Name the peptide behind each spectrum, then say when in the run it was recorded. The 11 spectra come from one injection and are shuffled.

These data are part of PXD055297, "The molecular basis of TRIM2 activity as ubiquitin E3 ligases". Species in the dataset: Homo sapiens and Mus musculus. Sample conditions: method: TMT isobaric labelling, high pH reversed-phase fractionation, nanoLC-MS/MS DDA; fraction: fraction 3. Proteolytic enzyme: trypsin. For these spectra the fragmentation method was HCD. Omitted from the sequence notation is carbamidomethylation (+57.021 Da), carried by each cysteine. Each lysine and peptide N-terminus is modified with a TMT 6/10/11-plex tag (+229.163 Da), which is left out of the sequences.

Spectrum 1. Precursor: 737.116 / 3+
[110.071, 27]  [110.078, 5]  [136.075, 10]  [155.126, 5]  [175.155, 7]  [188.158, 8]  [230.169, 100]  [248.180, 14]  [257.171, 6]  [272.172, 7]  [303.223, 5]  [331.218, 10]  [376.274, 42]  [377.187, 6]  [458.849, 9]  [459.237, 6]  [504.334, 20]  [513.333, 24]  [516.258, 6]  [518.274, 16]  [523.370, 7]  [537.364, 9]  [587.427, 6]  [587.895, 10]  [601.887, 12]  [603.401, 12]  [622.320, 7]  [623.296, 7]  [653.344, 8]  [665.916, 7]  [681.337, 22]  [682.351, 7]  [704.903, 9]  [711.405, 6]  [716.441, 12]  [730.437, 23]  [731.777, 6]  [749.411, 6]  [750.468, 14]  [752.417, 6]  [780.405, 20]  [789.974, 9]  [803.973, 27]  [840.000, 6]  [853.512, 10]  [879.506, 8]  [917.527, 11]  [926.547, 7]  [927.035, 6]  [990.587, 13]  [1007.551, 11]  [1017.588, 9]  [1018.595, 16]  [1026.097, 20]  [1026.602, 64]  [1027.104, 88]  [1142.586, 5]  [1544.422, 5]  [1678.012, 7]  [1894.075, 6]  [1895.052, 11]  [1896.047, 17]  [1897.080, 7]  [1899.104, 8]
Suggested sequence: KKEEQEFVQK, almost certain
Ions assigned:
- 230.169: cleaved tag
- 376.274: y1
- 504.334: y2
- 537.364: b3^2
- 587.427: b1
- 601.887: b4^2
- 603.401: y3
- 665.916: b5^2
- 730.437: b6^2
- 750.468: y4
- 803.973: b7^2
- 853.512: b8^2
- 879.506: y5
- 917.527: b9^2
tR = 35.2 min

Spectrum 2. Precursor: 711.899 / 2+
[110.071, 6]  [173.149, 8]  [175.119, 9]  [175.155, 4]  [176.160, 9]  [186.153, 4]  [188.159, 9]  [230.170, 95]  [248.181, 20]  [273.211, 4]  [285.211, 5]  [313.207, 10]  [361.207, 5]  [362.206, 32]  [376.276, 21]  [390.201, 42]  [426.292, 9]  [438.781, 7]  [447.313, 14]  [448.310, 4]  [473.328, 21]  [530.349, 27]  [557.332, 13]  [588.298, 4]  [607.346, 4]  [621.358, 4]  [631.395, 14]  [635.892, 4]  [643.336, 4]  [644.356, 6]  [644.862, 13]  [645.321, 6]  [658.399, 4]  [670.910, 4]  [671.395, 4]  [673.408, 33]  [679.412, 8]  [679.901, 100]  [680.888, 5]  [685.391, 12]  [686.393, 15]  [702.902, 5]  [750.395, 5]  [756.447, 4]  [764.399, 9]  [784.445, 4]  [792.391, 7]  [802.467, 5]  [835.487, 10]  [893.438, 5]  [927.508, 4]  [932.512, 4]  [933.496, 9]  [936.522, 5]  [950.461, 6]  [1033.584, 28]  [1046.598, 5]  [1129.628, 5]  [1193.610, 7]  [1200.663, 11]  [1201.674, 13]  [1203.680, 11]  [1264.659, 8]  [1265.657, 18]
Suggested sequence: CPTGFTGPK, highly likely
Ions assigned:
- 230.170: cleaved tag
- 362.206: a1
- 376.276: y1
- 390.201: b1
- 473.328: y2
- 530.349: y3
- 588.298: b3
- 631.395: y4
- 645.321: b4
- 764.399: a5
- 792.391: b5
- 835.487: y6
- 893.438: b6
- 950.461: b7
- 1033.584: y8
tR = 40.3 min

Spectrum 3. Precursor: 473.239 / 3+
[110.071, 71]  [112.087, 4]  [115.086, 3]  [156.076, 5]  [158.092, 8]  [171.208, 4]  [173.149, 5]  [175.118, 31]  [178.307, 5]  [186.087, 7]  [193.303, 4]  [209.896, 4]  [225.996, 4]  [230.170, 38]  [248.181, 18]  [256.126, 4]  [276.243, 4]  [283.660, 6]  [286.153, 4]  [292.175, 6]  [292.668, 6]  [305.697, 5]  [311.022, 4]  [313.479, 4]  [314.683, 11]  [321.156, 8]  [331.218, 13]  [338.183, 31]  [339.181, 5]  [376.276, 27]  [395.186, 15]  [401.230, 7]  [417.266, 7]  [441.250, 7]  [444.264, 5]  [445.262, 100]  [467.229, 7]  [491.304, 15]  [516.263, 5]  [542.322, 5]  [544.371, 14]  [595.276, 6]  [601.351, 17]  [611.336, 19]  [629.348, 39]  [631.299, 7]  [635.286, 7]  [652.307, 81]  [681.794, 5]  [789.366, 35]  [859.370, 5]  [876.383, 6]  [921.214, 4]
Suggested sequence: TNPSHGQEYR, almost certain
Ions assigned:
- 110.071: Imm-H
- 112.087: Imm-R-17
- 158.092: y1-17
- 175.118: y1
- 186.087: internal-GQ
- 230.170: cleaved tag
- 321.156: y2-17
- 331.218: b1
- 338.183: y2
- 395.186: y6^2
- 417.266: a2
- 445.262: b2
- 467.229: y3
- 542.322: b3
- 595.276: y4
- 601.351: a4
- 611.336: b4-18
- 629.348: b4
- 635.286: y5-17
- 652.307: y5
- 789.366: y6
- 859.370: y7-17
tR = 15.3 min

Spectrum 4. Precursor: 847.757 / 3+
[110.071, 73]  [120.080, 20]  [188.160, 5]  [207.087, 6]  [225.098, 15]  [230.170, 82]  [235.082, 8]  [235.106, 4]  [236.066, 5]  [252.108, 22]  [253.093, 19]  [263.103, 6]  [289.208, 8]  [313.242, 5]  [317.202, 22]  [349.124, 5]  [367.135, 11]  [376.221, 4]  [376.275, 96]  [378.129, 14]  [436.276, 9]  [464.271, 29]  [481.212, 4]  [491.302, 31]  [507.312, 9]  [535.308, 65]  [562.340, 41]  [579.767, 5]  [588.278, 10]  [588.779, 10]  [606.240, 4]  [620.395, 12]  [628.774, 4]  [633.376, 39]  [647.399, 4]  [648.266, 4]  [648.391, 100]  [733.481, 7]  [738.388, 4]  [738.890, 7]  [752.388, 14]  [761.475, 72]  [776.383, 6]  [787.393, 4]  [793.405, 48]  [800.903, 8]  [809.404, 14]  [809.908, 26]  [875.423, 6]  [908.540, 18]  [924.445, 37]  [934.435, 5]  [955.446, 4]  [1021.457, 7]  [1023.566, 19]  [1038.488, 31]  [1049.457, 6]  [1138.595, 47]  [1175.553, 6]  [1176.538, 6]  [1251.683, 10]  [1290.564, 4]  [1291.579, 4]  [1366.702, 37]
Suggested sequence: SFALLFDDIDHNMCAADK, almost certain
Ions assigned:
- 110.071: Imm-H
- 120.080: Imm-F
- 225.098: internal-DH-28
- 230.170: cleaved tag
- 235.106: internal-FD-28
- 252.108: internal-HN
- 253.093: internal-DH
- 263.103: internal-FD
- 289.208: a1
- 317.202: b1
- 367.135: internal-DHN
- 376.275: y1
- 378.129: internal-FDD
- 436.276: a2
- 464.271: b2
- 491.302: y2
- 507.312: a3
- 535.308: b3
- 562.340: y3
- 579.767: y8-17^2
- 588.278: y8^2
- 588.779: y8^2 iso1
- 620.395: a4
- 633.376: y4
- 648.391: b4
- 733.481: a5
- 752.388: b11^2
- 761.475: b5
- 776.383: y5-17
- 793.405: y5
- 800.903: b12-17^2
- 809.404: b12^2
- 809.908: b12^2 iso1
- 908.540: b6
- 924.445: y6
- 1021.457: y7-17
- 1023.566: b7
- 1038.488: y7
- 1138.595: b8
- 1175.553: y8
- 1251.683: b9
- 1290.564: y9
- 1366.702: b10
tR = 87.1 min

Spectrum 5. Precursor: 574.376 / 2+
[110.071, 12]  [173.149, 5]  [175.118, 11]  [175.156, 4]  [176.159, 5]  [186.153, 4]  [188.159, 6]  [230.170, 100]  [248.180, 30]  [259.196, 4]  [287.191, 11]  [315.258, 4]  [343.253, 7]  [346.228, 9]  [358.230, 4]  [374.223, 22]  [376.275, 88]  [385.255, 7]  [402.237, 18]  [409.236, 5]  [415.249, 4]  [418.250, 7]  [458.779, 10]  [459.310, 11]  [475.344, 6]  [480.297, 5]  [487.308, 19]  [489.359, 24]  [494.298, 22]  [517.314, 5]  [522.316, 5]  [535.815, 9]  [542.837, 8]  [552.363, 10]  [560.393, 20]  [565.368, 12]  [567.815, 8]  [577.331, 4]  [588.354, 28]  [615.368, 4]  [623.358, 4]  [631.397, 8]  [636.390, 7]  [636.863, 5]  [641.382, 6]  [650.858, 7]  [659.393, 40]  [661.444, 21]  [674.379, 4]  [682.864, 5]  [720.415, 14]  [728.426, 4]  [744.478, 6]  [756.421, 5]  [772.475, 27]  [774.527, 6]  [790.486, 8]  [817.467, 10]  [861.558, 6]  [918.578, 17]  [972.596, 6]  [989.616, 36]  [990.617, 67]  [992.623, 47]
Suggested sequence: GSLTAIK, almost certain
Ions assigned:
- 230.170: cleaved tag
- 259.196: a1
- 287.191: b1
- 346.228: a2
- 374.223: b2
- 376.275: y1
- 459.310: a3
- 487.308: b3
- 489.359: y2
- 560.393: y3
- 565.368: p-18^2
- 588.354: b4
- 631.397: a5
- 641.382: b5-18
- 659.393: b5
- 661.444: y4
- 744.478: a6
- 772.475: b6
- 774.527: y5
- 861.558: y6
tR = 45.8 min

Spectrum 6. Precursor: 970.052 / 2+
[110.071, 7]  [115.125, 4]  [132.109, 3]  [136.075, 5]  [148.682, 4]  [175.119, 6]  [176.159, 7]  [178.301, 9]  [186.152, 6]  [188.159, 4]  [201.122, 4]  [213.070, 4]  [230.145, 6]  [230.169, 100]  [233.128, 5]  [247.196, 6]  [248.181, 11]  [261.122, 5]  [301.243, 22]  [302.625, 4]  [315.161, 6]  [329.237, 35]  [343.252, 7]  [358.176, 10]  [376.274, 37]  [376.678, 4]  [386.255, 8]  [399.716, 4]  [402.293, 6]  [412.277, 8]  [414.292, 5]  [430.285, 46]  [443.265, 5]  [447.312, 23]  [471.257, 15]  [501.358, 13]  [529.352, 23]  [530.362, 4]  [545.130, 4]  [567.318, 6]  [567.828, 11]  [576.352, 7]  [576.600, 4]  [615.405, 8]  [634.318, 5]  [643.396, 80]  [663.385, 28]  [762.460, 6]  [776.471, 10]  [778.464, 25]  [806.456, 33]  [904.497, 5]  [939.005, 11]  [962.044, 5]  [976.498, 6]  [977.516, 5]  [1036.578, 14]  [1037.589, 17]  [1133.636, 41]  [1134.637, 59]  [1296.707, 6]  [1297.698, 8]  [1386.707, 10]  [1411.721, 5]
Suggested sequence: VTVNYPPYISEAK, almost certain
Ions assigned:
- 136.075: Imm-Y
- 201.122: internal-TV
- 230.169: cleaved tag
- 233.128: internal-YP-28
- 261.122: internal-YP
- 301.243: a1
- 329.237: b1
- 358.176: internal-YPP
- 376.274: y1
- 402.293: a2
- 412.277: b2-18
- 430.285: b2
- 447.312: y2
- 471.257: internal-PPYI
- 501.358: a3
- 529.352: b3
- 567.318: y8^2
- 576.352: y3
- 615.405: a4
- 643.396: b4
- 663.385: y4
- 776.471: y5
- 778.464: a5
- 806.456: b5
- 1036.578: y7
- 1037.589: y7 iso1
- 1133.636: y8
- 1296.707: y9
tR = 67.3 min

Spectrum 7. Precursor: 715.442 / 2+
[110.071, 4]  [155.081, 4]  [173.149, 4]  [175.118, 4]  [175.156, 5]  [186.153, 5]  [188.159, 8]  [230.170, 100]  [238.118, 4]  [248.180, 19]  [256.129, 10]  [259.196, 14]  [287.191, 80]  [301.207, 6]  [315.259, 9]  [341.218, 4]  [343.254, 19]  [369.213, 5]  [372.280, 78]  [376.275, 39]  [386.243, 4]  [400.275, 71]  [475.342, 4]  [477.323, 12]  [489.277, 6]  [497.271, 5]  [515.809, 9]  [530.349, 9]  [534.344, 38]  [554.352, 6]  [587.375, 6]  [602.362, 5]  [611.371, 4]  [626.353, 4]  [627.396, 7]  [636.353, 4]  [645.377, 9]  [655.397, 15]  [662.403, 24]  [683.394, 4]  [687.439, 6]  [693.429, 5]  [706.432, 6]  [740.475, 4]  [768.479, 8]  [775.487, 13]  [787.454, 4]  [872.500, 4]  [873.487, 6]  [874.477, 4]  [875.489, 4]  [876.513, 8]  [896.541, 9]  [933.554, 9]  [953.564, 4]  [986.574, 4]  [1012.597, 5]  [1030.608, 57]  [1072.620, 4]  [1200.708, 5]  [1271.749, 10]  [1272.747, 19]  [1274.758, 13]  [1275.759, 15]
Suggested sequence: GLPGTLQGTK, almost certain
Ions assigned:
- 155.081: internal-PG
- 230.170: cleaved tag
- 238.118: internal-PGT-18
- 256.129: internal-PGT
- 259.196: a1
- 287.191: b1
- 369.213: internal-LPGT
- 372.280: a2
- 376.275: y1
- 400.275: b2
- 477.323: y2
- 497.271: internal-PGTLQ
- 515.809: y8^2
- 534.344: y3
- 554.352: b4
- 645.377: y4-17
- 655.397: b5
- 662.403: y4
- 706.432: p-18^2
- 768.479: b6
- 775.487: y5
- 896.541: b7
- 933.554: y7
- 953.564: b8
- 1012.597: y8-18
- 1030.608: y8
tR = 48.1 min

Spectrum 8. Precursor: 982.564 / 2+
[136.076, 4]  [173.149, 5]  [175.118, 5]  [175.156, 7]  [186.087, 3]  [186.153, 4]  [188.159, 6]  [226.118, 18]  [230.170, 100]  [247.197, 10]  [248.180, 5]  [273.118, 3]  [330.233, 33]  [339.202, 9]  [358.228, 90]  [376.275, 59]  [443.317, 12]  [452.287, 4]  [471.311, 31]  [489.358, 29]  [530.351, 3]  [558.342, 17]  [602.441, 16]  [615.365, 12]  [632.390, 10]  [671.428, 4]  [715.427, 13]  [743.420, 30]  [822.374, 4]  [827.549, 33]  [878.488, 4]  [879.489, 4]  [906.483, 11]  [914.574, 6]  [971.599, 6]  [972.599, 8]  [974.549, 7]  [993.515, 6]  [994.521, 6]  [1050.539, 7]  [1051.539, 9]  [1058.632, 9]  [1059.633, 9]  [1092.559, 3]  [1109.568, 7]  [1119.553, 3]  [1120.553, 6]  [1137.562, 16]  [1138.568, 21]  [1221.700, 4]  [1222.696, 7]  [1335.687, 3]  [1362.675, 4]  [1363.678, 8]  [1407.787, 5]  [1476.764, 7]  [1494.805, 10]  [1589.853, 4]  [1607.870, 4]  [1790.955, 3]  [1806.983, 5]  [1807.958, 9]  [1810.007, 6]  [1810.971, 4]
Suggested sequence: QISGQYSGSPQLLK, almost certain
Ions assigned:
- 136.076: Imm-Y
- 186.087: internal-GQ
- 226.118: internal-PQ
- 230.170: cleaved tag
- 273.118: internal-SGQ
- 330.233: a1
- 339.202: internal-PQL
- 358.228: b1
- 376.275: y1
- 443.317: a2
- 452.287: internal-PQLL
- 471.311: b2
- 489.358: y2
- 530.351: a3
- 558.342: b3
- 602.441: y3
- 615.365: b4
- 715.427: a5
- 743.420: b5
- 827.549: y5
- 878.488: a6
- 879.489: a6 iso1
- 906.483: b6
- 914.574: y6
- 971.599: y7
- 972.599: y7 iso1
- 993.515: b7
- 994.521: b7 iso1
- 1050.539: b8
- 1058.632: y8
- 1059.633: y8 iso1
- 1109.568: a9
- 1119.553: b9-18
- 1120.553: b9-17
- 1137.562: b9
- 1138.568: b9 iso1
- 1221.700: y9
- 1362.675: b11
- 1476.764: y12-17
- 1589.853: y13-17
tR = 56.5 min

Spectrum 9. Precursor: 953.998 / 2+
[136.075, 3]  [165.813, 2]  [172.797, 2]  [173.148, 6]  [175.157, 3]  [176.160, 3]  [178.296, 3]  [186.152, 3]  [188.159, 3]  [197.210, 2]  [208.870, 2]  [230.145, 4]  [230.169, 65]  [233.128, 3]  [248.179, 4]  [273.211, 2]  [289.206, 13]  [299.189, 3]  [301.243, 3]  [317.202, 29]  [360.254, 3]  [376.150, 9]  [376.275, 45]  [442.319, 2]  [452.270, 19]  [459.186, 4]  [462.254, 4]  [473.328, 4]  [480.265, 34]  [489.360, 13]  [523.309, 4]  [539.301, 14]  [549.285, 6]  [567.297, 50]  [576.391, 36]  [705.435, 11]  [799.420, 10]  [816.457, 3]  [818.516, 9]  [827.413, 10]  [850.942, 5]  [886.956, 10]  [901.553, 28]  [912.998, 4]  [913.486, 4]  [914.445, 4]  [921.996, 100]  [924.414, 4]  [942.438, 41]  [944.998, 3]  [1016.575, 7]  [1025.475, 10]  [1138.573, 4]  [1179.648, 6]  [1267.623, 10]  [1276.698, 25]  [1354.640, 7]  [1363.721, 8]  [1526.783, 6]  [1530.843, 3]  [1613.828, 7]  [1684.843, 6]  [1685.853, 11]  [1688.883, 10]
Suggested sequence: SYSPYDM[Oxidation]LESIK, almost certain
Ions assigned:
- 136.075: Imm-Y
- 230.169: cleaved tag
- 289.206: a1
- 317.202: b1
- 376.150: internal-PYD
- 376.275: y1
- 452.270: a2
- 462.254: b2-18
- 480.265: b2
- 489.360: y2
- 539.301: a3
- 549.285: b3-18
- 567.297: b3
- 576.391: y3
- 705.435: y4
- 799.420: a5
- 818.516: y5
- 827.413: b5
- 901.553: y6-64
- 914.445: a6
- 921.996: p-64^2
- 942.438: b6
- 944.998: p-18^2
- 1016.575: y7-64
- 1025.475: b7-64
- 1179.648: y8-64
- 1276.698: y9-64
- 1354.640: b10-64
- 1363.721: y10-64
- 1526.783: y11-64
tR = 66.9 min

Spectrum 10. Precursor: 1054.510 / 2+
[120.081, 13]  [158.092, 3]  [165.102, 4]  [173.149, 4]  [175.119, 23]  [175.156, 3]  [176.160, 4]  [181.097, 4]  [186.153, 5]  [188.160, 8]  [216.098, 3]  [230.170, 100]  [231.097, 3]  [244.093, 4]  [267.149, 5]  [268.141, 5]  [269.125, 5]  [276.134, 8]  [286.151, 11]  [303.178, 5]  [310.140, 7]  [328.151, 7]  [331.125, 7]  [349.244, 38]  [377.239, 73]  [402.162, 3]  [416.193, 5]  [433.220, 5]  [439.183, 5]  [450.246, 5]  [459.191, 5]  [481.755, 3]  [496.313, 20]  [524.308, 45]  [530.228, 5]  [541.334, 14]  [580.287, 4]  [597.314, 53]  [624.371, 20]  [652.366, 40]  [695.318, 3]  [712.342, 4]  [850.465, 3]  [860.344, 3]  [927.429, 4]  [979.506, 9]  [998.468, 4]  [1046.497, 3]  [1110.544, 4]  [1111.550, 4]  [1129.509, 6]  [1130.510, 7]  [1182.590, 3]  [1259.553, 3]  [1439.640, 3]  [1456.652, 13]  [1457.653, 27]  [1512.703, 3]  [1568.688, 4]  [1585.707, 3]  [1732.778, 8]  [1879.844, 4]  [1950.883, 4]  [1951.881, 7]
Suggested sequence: FFQPTEMASQDFFQR, almost certain
Ions assigned:
- 120.081: Imm-F
- 158.092: y1-17
- 175.119: y1
- 216.098: internal-SQ
- 230.170: cleaved tag
- 231.097: internal-TE
- 244.093: internal-QD
- 276.134: internal-FQ
- 286.151: y2-17
- 303.178: y2
- 310.140: internal-PTE-18
- 328.151: internal-PTE
- 331.125: internal-SQD
- 349.244: a1
- 377.239: b1
- 402.162: internal-ASQD
- 433.220: y3-17
- 450.246: y3
- 459.191: internal-PTEM
- 496.313: a2
- 524.308: b2
- 530.228: internal-PTEMA
- 580.287: y4-17
- 597.314: y4
- 624.371: a3
- 652.366: b3
- 695.318: y5-17
- 712.342: y5
- 850.465: b5
- 927.429: y7
- 979.506: b6
- 998.468: y8
- 1110.544: b7
- 1111.550: b7 iso1
- 1129.509: y9
- 1130.510: y9 iso1
- 1456.652: y12
tR = 86.0 min

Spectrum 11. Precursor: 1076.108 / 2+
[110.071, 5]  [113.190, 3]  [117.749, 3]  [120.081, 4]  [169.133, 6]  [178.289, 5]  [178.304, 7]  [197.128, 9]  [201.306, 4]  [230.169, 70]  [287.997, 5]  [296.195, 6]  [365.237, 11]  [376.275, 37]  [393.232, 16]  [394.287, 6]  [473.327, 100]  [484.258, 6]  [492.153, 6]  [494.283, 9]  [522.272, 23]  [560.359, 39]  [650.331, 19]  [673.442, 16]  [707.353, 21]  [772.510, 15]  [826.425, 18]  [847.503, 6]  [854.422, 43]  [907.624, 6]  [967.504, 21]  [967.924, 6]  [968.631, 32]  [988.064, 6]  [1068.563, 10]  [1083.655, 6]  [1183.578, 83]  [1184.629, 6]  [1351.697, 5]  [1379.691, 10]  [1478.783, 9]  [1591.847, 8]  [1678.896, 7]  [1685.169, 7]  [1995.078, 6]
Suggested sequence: YEQGFITDPVVLSPK, almost certain
Ions assigned:
- 120.081: Imm-F
- 169.133: internal-PV-28
- 197.128: internal-PV
- 230.169: cleaved tag
- 296.195: internal-PVV
- 365.237: a1
- 376.275: y1
- 393.232: b1
- 473.327: y2
- 494.283: a2
- 522.272: b2
- 560.359: y3
- 650.331: b3
- 673.442: y4
- 707.353: b4
- 772.510: y5
- 826.425: a5
- 854.422: b5
- 967.504: b6
- 968.631: y7
- 1083.655: y8
- 1183.578: b8
- 1351.697: a10
- 1379.691: b10
- 1591.847: b12
- 1678.896: b13
tR = 82.1 min